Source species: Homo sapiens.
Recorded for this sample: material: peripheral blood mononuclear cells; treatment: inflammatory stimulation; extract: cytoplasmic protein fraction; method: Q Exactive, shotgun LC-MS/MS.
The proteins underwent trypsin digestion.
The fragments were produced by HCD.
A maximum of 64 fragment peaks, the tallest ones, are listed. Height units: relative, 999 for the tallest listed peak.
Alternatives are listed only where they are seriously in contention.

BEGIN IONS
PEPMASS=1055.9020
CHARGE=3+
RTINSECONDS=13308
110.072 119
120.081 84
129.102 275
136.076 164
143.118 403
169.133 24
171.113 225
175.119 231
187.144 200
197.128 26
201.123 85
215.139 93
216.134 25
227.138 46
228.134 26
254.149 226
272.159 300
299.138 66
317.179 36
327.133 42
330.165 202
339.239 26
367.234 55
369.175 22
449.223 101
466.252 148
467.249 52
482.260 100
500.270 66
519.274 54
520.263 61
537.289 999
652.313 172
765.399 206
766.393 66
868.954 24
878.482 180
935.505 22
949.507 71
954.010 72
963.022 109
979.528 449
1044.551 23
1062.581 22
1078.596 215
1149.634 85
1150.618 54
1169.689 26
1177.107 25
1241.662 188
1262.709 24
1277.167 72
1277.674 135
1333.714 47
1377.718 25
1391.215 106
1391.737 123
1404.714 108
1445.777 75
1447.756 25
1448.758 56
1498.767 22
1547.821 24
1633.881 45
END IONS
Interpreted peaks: 175.119 y1 +R; 466.252 y4 +PGH; 537.289 y5 +A; 652.313 y6 +D; 765.399 y7 +I; 878.482 y8 +I; 979.528 y9 +T; 1078.596 y10 +V; 1241.662 y11 +Y; 1404.714 y12 +Y; 1177.107 y19++; 1277.167 y21++ +SL; 1333.714 y22++ +I; 1391.215 y23++ +D; 1447.756 y24++ +I; 171.113 b2 +GI; 272.159 b3 +T; 500.270 b5 +ID; 1445.777 b12; 1044.551 b17++; 449.223 y4-NH3; 520.263 y5-NH3; 254.149 b3-H2O; 367.234 b4-H2O; 482.260 b5-H2O; 954.010 b16-H2O++; 143.118 a2; 187.144 internal IT-CO; 197.128 internal IT-H2O; 201.123 internal IS; 215.139 internal IT; 216.134 internal SK; 299.138 internal YY-CO; 317.179 internal TSK; 327.133 internal YY; 330.165 internal TID; 110.072 H immonium; 120.081 F immonium; 136.076 Y immonium; 1277.674 y21++ M+1
Putative peptide: GITIDISLWK[+42.0106]FETSKYYVTIIDAPGHR (55%); GITIDISLWKFETSK[+42.0106]YYVTIIDAPGHR (35%)
These differ only in where the modification sits.
Observed mass: 3164.684 Da